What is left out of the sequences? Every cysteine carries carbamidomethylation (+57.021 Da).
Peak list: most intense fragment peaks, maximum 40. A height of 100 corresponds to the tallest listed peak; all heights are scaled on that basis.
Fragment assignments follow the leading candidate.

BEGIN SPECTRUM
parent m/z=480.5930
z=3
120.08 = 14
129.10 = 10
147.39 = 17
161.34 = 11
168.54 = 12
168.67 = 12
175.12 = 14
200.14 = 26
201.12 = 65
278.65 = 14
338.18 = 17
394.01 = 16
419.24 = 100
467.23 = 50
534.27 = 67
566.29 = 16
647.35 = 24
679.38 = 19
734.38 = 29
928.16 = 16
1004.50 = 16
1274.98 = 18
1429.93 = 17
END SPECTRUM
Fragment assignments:
m/z 175.12: y1 +R
m/z 419.24: y3 +FP
m/z 534.27: y4 +D
m/z 647.35: y5 +L
m/z 467.23: b4
m/z 566.29: b5 +V
m/z 679.38: b6 +I
m/z 1004.50: b9-NH3
m/z 201.12: a2
m/z 338.18: internal THV
m/z 120.08: immonium F
Candidate: DLTHVINLDFPR
Probability correct: 0.99
PTMs: none
Chemical formula: C65H102N18O19
Precursor error: +0.2 ppm
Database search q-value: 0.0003
Stretches of unproven order: D1-H4, F10-P11

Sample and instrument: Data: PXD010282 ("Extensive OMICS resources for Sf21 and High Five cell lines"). Species listed for the study: Spodoptera frugiperda and Trichoplusia ni. Experimental condition: strain: High Five; material: cells; extract: tryptic peptides, high pH reversed-phase prefractionated; method: MaxQuant Andromeda peak list, HCD FTMS. Proteolysis: trypsin. Fragment peaks have been charge-reduced to 1+ wherever their charge could be determined.